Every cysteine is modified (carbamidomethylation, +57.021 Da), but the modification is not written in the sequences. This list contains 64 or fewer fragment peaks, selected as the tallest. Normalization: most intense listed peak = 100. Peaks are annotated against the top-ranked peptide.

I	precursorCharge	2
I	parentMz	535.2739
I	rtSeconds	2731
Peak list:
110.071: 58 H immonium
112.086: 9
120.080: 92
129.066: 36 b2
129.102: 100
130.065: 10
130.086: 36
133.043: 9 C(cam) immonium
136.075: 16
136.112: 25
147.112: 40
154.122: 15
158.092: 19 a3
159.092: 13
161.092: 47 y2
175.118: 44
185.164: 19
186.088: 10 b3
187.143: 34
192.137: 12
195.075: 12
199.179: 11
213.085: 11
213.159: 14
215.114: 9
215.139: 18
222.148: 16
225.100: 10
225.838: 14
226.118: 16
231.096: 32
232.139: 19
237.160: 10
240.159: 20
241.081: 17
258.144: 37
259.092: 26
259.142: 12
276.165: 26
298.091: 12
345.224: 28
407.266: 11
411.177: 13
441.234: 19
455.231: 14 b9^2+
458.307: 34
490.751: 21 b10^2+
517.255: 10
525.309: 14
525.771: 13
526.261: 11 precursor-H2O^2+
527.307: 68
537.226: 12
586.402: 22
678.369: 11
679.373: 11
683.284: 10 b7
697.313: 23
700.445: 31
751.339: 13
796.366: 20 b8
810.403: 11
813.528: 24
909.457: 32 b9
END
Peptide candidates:
- AGGSLCHILAA (almost certain)
PTMs: only the fixed ones | Elemental formula: C45H76N14O14S | Theoretical neutral mass: 1068.5386 Da | Error: -5.0 ppm | Explained intensity: 20% | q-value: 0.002 | Source protein: SWI/SNF complex subunit SMARCC2 (SMARCC2, Q8TAQ2) | Location: 86-96 | Protein's organism: Homo sapiens | Peptide ends: one end was not made by the enzyme | Residues whose order the peaks leave open: A1-G2, S4-H7

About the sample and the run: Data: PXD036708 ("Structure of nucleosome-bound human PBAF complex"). The sample originates from Homo sapiens. The sample: strain: Expi293F; material: purified recombinant PBAF complex bound to acetylated nucleosome; treatment: DSS cross-linking with ADP-BeF3. Digestion enzyme: trypsin. Data were collected with HCD fragmentation on Q Exactive.